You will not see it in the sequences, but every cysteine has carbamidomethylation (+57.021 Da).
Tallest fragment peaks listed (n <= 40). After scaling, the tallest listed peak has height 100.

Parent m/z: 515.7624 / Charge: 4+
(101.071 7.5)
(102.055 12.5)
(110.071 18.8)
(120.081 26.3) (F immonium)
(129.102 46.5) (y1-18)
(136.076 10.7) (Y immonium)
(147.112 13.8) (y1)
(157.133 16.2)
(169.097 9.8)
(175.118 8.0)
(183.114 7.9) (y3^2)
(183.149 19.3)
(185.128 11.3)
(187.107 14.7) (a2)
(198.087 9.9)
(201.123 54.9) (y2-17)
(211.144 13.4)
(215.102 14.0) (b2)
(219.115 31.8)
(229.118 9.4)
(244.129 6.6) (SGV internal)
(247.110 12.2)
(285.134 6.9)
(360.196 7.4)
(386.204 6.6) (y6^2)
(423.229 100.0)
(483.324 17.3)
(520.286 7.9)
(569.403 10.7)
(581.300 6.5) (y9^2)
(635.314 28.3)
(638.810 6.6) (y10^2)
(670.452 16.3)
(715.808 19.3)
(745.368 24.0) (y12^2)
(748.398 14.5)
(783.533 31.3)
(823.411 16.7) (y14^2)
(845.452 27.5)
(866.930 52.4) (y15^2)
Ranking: {"VDISGVNVDKFDDKYFAK": "99%"}
Theoretical neutral mass: 2059.0262 Da | Matched intensity: 40% | Bonds covered: 9 of 17 | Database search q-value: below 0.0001 | Neutral mass: 2059.020 Da | Residues whose order the peaks leave open: V1-D2, G5-V6, N7-V8, K10-D12, D13-Y15, F16-A17

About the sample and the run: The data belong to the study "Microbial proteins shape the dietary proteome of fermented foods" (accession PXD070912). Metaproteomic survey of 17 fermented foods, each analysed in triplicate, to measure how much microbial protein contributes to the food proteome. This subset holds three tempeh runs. Sample conditions: material: tempeh; extract: SDS lysate, S-Trap tryptic peptides. Digestion enzyme: trypsin. MS/MS on Orbitrap Exploris 480, fragmentation by HCD.